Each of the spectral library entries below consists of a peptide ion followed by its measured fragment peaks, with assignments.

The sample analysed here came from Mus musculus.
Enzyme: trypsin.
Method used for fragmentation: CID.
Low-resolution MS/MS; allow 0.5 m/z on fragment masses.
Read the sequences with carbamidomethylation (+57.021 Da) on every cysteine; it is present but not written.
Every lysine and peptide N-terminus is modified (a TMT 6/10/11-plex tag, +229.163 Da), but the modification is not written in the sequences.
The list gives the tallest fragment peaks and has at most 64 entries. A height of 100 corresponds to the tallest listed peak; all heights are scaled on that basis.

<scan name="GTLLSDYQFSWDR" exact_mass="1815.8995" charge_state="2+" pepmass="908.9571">
<masses>388.25 473.25 501.39 563.25 614.36 615.34 701.52 711.98 781.12 803.55 816.46 817.46 818.52 838.76 865.33 873.93 877.68 878.28 880.57 882.56 885.92 887.40 888.08 888.79 891.11 891.87 892.78 894.04 897.53 900.54 940.93 966.24 967.30 968.98 970.10 979.39 980.62 1001.29 1002.44 1038.80 1042.45 1043.20 1107.43 1108.48 1117.60 1118.96 1145.25 1175.88 1203.41 1204.62 1227.51 1255.58 1316.58 1317.60 1342.67 1430.68 1642.72 1643.74 1644.69 1659.79 1660.73 1661.73 1662.74 1663.73</masses>
<heights>9 10 16 9 19 8 9 8 8 8 100 51 7 13 8 19 7 10 8 9 8 25 16 8 9 17 13 15 7 60 7 28 8 7 7 8 9 55 92 6 8 9 9 24 8 7 9 14 9 38 7 18 8 13 7 8 9 63 10 11 17 19 19 18</heights>
<ion>"b2" "a3" "b3" "y4" "b4" "b4 iso1" "b5" "" "" "" "b6" "b6 iso1" "" "" "" "" "" "" "" "" "" "" "" "" "" "" "" "" "" "" "" "" "" "" "" "b7" "" "y7" "" "" "" "" "b8" "" "" "" "" "" "y9" "" "" "" "y10" "" "" "" "b12" "" "" "" "" "" "" ""</ion>
</scan>
ID confidence: 99%

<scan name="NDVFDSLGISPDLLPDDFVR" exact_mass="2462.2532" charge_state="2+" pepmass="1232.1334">
<masses>421.30 459.18 536.15 537.10 558.18 705.23 748.21 749.22 803.26 819.24 820.28 821.47 861.24 862.29 889.34 890.34 907.32 974.39 975.36 992.24 1002.35 1020.40 1021.55 1077.52 1089.30 1162.45 1186.48 1187.61 1190.65 1199.53 1210.80 1214.08 1215.35 1220.26 1223.36 1255.28 1259.57 1260.50 1273.46 1274.45 1277.70 1333.41 1386.56 1387.60 1443.62 1444.78 1472.26 1489.56 1490.60 1556.68 1602.63 1603.55 1643.69 1644.72 1645.60 1714.97 1715.70 1716.75 1758.64 1759.71 1905.71 1906.76 1927.65 1928.79</masses>
<heights>14 22 22 3 7 7 40 8 3 3 100 13 12 3 4 3 13 73 14 4 10 22 3 23 4 5 28 8 62 4 8 4 3 3 16 3 7 3 44 13 29 4 4 3 36 9 3 46 12 11 13 5 99 28 7 3 39 10 8 3 15 5 23 7</heights>
<ion>"y3" "b2" "y4" "y4 iso1" "b3" "b4" "y6" "y6 iso1" "b5-NH3" "" "b5" "b5 iso1" "y7" "y7 iso1" "b6-H2O" "" "b6" "y8" "y8 iso1" "a7" "b7-H2O" "b7" "b7 iso1" "b8" "y9" "a9" "y10" "y10 iso1" "b9" "" "" "" "" "" "" "" "b10-H2O" "" "y11" "y11 iso1" "b10" "" "y12" "y12 iso1" "y13" "y13 iso1" "" "b12" "b12 iso1" "y14" "b13" "b13 iso1" "y15" "y15 iso1" "" "" "b14" "b14 iso1" "y16" "y16 iso1" "y17" "y17 iso1" "b16" "b16 iso1"</ion>
</scan>
ID confidence: 99%

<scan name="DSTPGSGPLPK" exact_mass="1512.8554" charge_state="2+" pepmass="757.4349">
<masses>230.10 303.11 345.14 376.21 404.21 432.17 472.07 473.13 474.17 474.94 488.97 491.08 491.69 503.09 505.12 515.04 533.14 586.09 624.15 678.91 679.80 683.17 687.15 704.59 721.53 722.48 725.17 726.14 727.23 731.03 733.22 735.41 739.12 740.36 742.18 746.20 748.28 774.06 774.93 813.13 827.26 831.12 884.29 890.07 891.12 892.18 981.49 1013.18 1023.04 1034.30 1041.35 1042.48 1082.59 1147.18 1156.42 1169.35 1211.50 1284.36 1339.34 1355.28 1356.52 1357.44 1358.53 1359.55</masses>
<heights>4 3 12 6 2 12 2 89 6 2 9 6 2 3 14 9 63 3 2 2 2 12 7 2 3 17 3 6 3 16 6 32 17 21 5 2 53 13 3 2 6 13 8 4 3 2 100 10 3 2 65 7 8 4 2 15 3 6 2 6 11 4 12 10</heights>
<ion>"" "" "b1" "y1" "a2" "b2" "" "y2" "y2 iso1" "" "" "" "" "" "a3" "b3-H2O" "b3" "y3" "" "" "" "y4" "b5" "" "" "" "" "" "" "" "" "" "" "y5" "" "a6" "p-H2O^2+" "b6" "b6 iso1" "b7-H2O" "y6" "b7" "y7" "" "" "" "y8" "" "" "" "b9" "b9 iso1" "y9" "" "" "y10" "" "" "" "" "" "" "" ""</ion>
</scan>
ID confidence: 99%